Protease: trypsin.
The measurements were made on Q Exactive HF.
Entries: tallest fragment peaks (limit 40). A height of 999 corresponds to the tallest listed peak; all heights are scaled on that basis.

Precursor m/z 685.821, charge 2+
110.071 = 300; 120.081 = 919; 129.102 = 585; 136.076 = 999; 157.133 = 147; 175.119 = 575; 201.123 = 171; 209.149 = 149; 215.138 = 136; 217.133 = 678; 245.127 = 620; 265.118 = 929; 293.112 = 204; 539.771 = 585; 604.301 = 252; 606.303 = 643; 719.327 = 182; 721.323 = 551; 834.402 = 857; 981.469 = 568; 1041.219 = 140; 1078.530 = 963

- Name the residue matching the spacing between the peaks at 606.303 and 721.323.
  It works out to 115.020, which fits aspartate (D) (residue mass 115.027).

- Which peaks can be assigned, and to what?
  175.119 (y1); 606.303 (y5); 721.323 (y6); 834.402 (y7); 981.469 (y8); 1078.530 (y9); 539.771 (y9^2); 604.301 (y10^2); 293.112 (b2); 245.127 (y2-17); 265.118 (a2); 201.123 (internal-LS); 120.081 (immonium F); 136.076 (immonium Y)

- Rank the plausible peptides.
  YEPFLDC[+57.0215]ALSR
Chance of being right: 0.99
Next best: none